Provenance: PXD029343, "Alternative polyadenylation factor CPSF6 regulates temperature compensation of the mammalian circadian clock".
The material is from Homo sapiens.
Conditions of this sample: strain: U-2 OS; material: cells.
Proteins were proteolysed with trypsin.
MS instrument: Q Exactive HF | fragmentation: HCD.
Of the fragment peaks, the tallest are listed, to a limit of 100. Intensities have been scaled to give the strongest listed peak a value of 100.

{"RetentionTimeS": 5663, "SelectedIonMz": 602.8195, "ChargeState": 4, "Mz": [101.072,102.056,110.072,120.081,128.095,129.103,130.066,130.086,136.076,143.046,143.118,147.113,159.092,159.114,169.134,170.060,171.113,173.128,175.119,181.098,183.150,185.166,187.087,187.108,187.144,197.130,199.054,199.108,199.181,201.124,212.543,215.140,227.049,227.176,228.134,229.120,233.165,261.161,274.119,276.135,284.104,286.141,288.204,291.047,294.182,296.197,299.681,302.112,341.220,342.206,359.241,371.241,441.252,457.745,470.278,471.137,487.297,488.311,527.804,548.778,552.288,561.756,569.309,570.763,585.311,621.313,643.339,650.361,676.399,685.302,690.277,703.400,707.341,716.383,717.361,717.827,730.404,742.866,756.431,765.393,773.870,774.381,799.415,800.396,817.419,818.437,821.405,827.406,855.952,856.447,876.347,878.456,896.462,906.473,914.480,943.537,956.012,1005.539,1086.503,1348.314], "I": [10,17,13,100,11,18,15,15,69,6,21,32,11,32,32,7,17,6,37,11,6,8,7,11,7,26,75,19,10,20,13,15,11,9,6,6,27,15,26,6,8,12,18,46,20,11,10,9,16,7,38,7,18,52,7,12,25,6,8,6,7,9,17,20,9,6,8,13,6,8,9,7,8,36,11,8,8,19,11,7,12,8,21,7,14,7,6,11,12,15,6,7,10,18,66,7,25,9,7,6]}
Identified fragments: 175.119: y1 +R, 371.241: y3 +PV, 527.804: y8++, 585.311: y9++ +D, 707.341: y11++ +ED, 742.866: y12++ +A, 799.415: y13++ +I, 855.952: y14++ +L, 906.473: y15++ +T, 956.012: y16++ +V, 1005.539: y17++ +V, 302.112: b2 +DW, 284.104: b2-H2O, 274.119: a2, 102.056: imm. E, 110.072: imm. H, 136.076: imm. Y, 159.092: imm. W, 856.447: y14++ isotope
Proposed sequence: DWPVVTLIAEDDRHYNIPVR
Est. probability: 99%
Mods: none
Formula: C109H166N30O32
Calculated monoisotopic mass: 2407.2284 Da
Mass error: +8.5 ppm
Bond coverage: 12 of 19
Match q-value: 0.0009
Protein match: Ubiquitin thioesterase otulin (OTULIN, Q96BN8)
Position in protein: 326-345
Organism: Homo sapiens
Another precursor seems to contribute: GLDIPEVDLVIQSSPPK, 3+, precursor 603.00. Ions: 147.113: y1, 171.113: b2, 286.141: b3, 341.220: y3, 643.339: y6, 756.431: y7